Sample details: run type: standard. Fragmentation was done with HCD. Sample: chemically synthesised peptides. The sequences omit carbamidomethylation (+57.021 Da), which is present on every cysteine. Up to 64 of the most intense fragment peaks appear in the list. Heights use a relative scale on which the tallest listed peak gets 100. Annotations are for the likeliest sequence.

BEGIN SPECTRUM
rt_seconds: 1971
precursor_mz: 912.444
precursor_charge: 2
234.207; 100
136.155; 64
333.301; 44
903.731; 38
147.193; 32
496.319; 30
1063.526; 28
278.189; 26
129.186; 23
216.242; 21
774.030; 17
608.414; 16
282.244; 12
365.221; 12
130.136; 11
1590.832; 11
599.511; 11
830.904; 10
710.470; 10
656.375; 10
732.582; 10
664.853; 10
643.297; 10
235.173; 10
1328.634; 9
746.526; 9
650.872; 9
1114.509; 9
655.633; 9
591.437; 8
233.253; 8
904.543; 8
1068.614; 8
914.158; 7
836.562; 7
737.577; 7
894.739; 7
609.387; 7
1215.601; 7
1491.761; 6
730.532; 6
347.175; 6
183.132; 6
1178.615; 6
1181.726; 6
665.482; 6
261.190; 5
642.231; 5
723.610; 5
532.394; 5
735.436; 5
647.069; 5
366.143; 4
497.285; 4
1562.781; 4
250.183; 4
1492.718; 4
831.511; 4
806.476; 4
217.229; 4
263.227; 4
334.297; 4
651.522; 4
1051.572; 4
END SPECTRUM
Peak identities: y(14)++ 830.904; b(11) 1328.634
Leading candidate: YNSYDISRDTLYVSK
Confidence: low, 60%
Alternative assignments: something else [low, 40%]
Precursor neutral mass: 1822.873 Da